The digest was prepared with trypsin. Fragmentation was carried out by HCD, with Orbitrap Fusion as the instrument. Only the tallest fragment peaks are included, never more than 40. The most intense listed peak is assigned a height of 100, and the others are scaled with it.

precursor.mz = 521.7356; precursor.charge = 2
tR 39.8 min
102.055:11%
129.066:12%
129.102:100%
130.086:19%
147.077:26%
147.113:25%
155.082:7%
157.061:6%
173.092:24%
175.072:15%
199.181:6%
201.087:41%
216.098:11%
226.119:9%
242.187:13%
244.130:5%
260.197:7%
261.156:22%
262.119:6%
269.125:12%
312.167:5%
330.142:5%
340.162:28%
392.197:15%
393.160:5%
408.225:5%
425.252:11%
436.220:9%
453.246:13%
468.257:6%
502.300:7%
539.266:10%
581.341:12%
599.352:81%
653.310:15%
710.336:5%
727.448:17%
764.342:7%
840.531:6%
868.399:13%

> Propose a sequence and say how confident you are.
SSSQNFMNK
Conf.: 99%

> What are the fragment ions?
y1-H2O at 129.102, y1-NH3 at 130.086, a2 at 147.077, y1 at 147.113, b2-H2O at 157.061, b2 at 175.072, y2-NH3 at 244.130, y2 at 261.156, int(SQN) at 330.142, y3 at 392.197, int(NFM) at 393.160, y4 at 539.266, y5 at 653.310, y6-NH3 at 764.342, y7 at 868.399
Further peaks fit a co-eluting peptide: AEIKPGNALK, 2+, precursor 520.81. Ions: b2 at 201.087, y2 at 260.197, y5 at 502.300, y6 at 599.352, y7 at 727.448, y8 at 840.531